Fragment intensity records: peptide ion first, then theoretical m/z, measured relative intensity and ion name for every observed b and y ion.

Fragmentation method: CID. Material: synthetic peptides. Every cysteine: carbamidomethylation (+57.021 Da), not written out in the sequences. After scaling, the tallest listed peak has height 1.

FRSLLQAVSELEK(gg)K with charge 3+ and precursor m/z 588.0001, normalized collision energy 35
304.177 [0.020] "b2"
316.192 [0.020] "y4^2"
373.221 [0.050] "b6^2"
380.714 [0.020] "y5^2"
389.251 [0.280] "y2"
391.209 [0.030] "b3"
408.740 [0.400] "b7^2"
424.230 [0.190] "y6^2"
458.274 [0.340] "b8^2"
473.764 [0.170] "y7^2"
501.790 [0.230] "b9^2"
504.293 [0.030] "b4"
509.282 [0.090] "y8^2"
518.293 [0.370] "y3"
566.311 [0.130] "b10^2"
573.312 [0.120] "y9^2"
617.377 [0.100] "b5"
622.854 [0.070] "b11^2"
629.854 [0.020] "y10^2"
631.377 [0.480] "y4"
686.396 [0.050] "y11^2"
687.375 [0.120] "b12^2"
729.912 [0.010] "y12^2"
745.436 [0.160] "b6"
760.420 [0.350] "y5"
807.962 [0.010] "y13^2"
808.444 [0.280] "b13^2"
816.473 [0.500] "b7"
847.452 [1.000] "y6"
915.541 [0.220] "b8"
946.520 [0.090] "y7"
1002.573 [0.030] "b9"
1017.557 [0.070] "y8"
1131.616 [0.040] "b10"
1244.700 [0.010] "b11"

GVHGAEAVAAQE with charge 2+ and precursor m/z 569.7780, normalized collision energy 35
276.119 [0.220] "y2"
294.156 [0.020] "b3"
311.651 [0.010] "b7^2"
347.156 [0.170] "y3"
351.178 [0.020] "b4"
361.185 [0.010] "b8^2"
396.704 [0.150] "b9^2"
418.193 [0.540] "y4"
422.215 [0.030] "b5"
432.222 [0.770] "b10^2"
491.733 [0.090] "y10^2"
496.251 [1.000] "b11^2"
517.262 [0.210] "y5"
541.267 [0.130] "y11^2"
551.257 [0.390] "b6"
588.299 [0.070] "y6"
622.294 [0.180] "b7"
717.341 [0.120] "y7"
721.363 [0.920] "b8"
788.378 [0.010] "y8"
792.400 [0.630] "b9"
845.400 [0.010] "y9"
863.437 [0.710] "b10"
982.459 [0.010] "y10"
991.496 [0.170] "b11"

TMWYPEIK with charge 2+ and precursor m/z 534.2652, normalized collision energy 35
233.095 [0.190] "b2"
260.197 [0.020] "y2"
418.221 [0.070] "y6^2"
419.175 [0.090] "b3"
483.741 [0.020] "y7^2"
486.292 [0.080] "y4"
582.238 [0.040] "b4"
649.356 [0.170] "y5"
808.333 [0.020] "b6"
835.435 [1.000] "y6"
921.417 [0.020] "b7"

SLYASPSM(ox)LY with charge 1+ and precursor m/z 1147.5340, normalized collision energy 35
442.201 [0.020] "y3"
529.233 [0.010] "y4"
619.309 [0.010] "b6"
626.285 [1.000] "y5"
706.341 [0.020] "b7"
713.317 [0.480] "y6"
784.355 [0.140] "y7"
853.376 [0.110] "b8"
947.418 [0.300] "y8"
966.460 [0.490] "b9"

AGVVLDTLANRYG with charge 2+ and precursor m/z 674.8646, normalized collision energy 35
228.134 [0.030] "b3"
239.103 [0.080] "y2"
327.203 [0.070] "b4"
395.204 [0.080] "y3"
440.287 [0.070] "b5"
455.225 [0.010] "y8^2"
509.247 [0.260] "y4"
511.767 [0.010] "y9^2"
555.817 [1.000] "b11^2"
561.301 [0.050] "y10^2"
580.284 [0.320] "y5"
610.835 [0.030] "y11^2"
637.349 [0.240] "b12^2"
639.346 [0.030] "y12^2"
656.361 [0.250] "b7"
693.368 [0.090] "y6"
769.445 [0.180] "b8"
794.416 [0.120] "y7"
840.483 [0.150] "b9"
909.442 [0.210] "y8"
954.525 [0.040] "b10"
1022.527 [0.140] "y9"
1110.627 [0.370] "b11"
1121.595 [0.030] "y10"

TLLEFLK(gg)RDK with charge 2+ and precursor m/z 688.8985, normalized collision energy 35
215.139 [0.140] "b2"
262.140 [0.040] "y2"
328.223 [0.080] "b3"
387.235 [0.010] "y5^2"
418.241 [0.150] "y3"
457.266 [0.090] "b4"
460.769 [0.160] "y6^2"
525.291 [0.270] "y7^2"
558.332 [0.060] "b8^2"
581.833 [1.000] "y8^2"
604.334 [0.060] "b5"
615.846 [0.070] "b9^2"
638.375 [0.160] "y9^2"
660.379 [0.710] "y4"
717.418 [0.030] "b6"
773.463 [0.380] "y5"
920.531 [0.650] "y6"
959.556 [0.070] "b7"
1049.574 [0.370] "y7"
1115.657 [0.090] "b8"
1162.658 [0.210] "y8"
1230.684 [0.240] "b9"

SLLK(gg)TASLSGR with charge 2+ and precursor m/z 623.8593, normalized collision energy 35
201.123 [0.080] "b2"
232.140 [0.070] "y2"
260.148 [0.010] "y5^2"
295.666 [0.010] "y6^2"
314.207 [0.060] "b3"
319.172 [0.230] "y3"
346.190 [0.020] "y7^2"
408.235 [0.010] "b7^2"
432.257 [0.140] "y4"
464.777 [0.010] "b8^2"
467.259 [0.390] "y8^2"
519.289 [0.310] "y5"
523.801 [1.000] "y9^2"
536.803 [0.020] "b10^2"
556.345 [0.320] "b4"
580.343 [0.110] "y10^2"
590.326 [0.370] "y6"
657.393 [0.100] "b5"
691.373 [0.870] "y7"
728.430 [0.200] "b6"
815.462 [0.070] "b7"
928.546 [0.180] "b8"
933.511 [0.230] "y8"
1015.578 [0.090] "b9"
1046.595 [0.050] "y9"
1072.600 [0.020] "b10"

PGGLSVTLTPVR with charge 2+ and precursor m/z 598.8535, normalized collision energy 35
175.119 [0.020] "y1"
212.103 [0.180] "b3"
325.187 [0.210] "b4"
343.713 [0.020] "y6^2"
371.240 [0.300] "y3"
412.219 [0.120] "b5"
472.288 [0.430] "y4"
493.306 [0.210] "y9^2"
511.287 [0.110] "b6"
521.816 [0.020] "y10^2"
550.327 [0.020] "y11^2"
585.372 [0.310] "y5"
612.335 [0.040] "b7"
686.420 [1.000] "y6"
725.419 [0.080] "b8"
785.488 [0.400] "y7"
826.467 [0.080] "b9"
872.520 [0.710] "y8"
985.604 [0.040] "y9"
1022.588 [0.030] "b11"
1042.625 [0.090] "y10"
1099.647 [0.090] "y11"

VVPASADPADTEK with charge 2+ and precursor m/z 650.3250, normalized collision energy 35
551.257 [1.000] "y11^2"
660.320 [0.020] "y6"
775.347 [0.020] "y7"
846.384 [0.010] "y8"
933.416 [0.020] "y9"
1101.506 [0.040] "y11"

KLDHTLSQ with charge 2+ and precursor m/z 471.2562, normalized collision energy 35
147.076 [0.333] "y1"
234.108 [0.933] "y2"
242.186 [0.067] "b2"
347.193 [0.167] "y3"
354.706 [0.100] "b6^2"
357.213 [0.200] "b3"
398.222 [0.367] "b7^2"
407.209 [0.100] "y7^2"
448.240 [0.400] "y4"
494.272 [0.367] "b4"
585.299 [0.233] "y5"
595.320 [0.233] "b5"
700.326 [0.233] "y6"
708.404 [1.000] "b6"
795.436 [0.900] "b7"
813.410 [0.433] "y7"

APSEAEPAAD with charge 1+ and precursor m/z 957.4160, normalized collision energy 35
373.172 [0.210] "y4"
385.172 [0.140] "b4"
456.209 [0.060] "b5"
502.214 [0.060] "y5"
573.251 [0.040] "y6"
585.251 [0.940] "b6"
682.304 [0.070] "b7"
702.294 [0.020] "y7"
753.341 [0.270] "b8"
789.326 [0.030] "y8"
824.378 [1.000] "b9"
886.379 [0.040] "y9"

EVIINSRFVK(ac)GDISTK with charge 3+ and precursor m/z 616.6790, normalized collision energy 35
229.118 [0.070] "b2"
248.160 [0.020] "y2"
282.155 [0.010] "y5^2"
335.193 [0.060] "y3"
342.202 [0.050] "b3"
395.719 [0.160] "y7^2"
445.253 [0.060] "y8^2"
448.277 [0.100] "y4"
455.286 [0.020] "b4"
480.269 [0.020] "b8^2"
518.787 [0.040] "y9^2"
529.803 [0.040] "b9^2"
563.304 [0.050] "y5"
569.329 [0.010] "b5"
596.838 [0.080] "y10^2"
620.325 [0.060] "y6"
640.354 [0.390] "y11^2"
643.367 [0.010] "b11^2"
656.361 [0.010] "b6"
697.375 [1.000] "y12^2"
700.880 [0.010] "b12^2"
753.917 [0.810] "y13^2"
757.422 [0.020] "b13^2"
790.430 [0.300] "y7"
810.459 [0.780] "y14^2"
812.462 [0.010] "b7"
851.462 [0.020] "b15^2"
859.994 [0.020] "y15^2"
889.499 [0.040] "y8"
959.531 [0.010] "b8"
1036.567 [0.020] "y9"
1058.599 [0.030] "b9"

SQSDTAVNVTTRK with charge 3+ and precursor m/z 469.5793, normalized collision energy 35
216.098 [0.100] "b2"
495.291 [0.030] "y9^2"
505.309 [0.020] "y4"
552.804 [0.070] "y10^2"
596.320 [1.000] "y11^2"

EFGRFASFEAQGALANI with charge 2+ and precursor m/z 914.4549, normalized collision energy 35
277.118 [0.034] "b2"
317.182 [0.052] "y3"
430.266 [0.155] "y4"
490.241 [0.069] "b4"
501.303 [0.034] "y5"
558.325 [0.155] "y6"
571.767 [0.052] "b10^2"
635.796 [0.017] "b11^2"
637.309 [0.103] "b5"
664.307 [0.017] "b12^2"
686.383 [0.190] "y7"
699.826 [0.155] "b13^2"
708.346 [0.293] "b6"
747.889 [0.224] "y14^2"
756.367 [0.259] "b14^2"
757.420 [0.259] "y8"
776.399 [0.121] "y15^2"
791.886 [0.655] "b15^2"
795.378 [0.172] "b7"
848.908 [1.000] "b16^2"
849.934 [0.345] "y16^2"
886.463 [0.328] "y9"
942.447 [0.396] "b8"
1033.531 [0.207] "y10"
1071.489 [0.328] "b9"
1120.563 [0.310] "y11"
1142.526 [0.310] "b10"
1191.600 [0.034] "y12"
1270.585 [0.569] "b11"
1327.607 [0.086] "b12"
1398.644 [0.431] "b13"
1494.770 [0.034] "y14"
1511.728 [0.310] "b14"
1582.765 [0.241] "b15"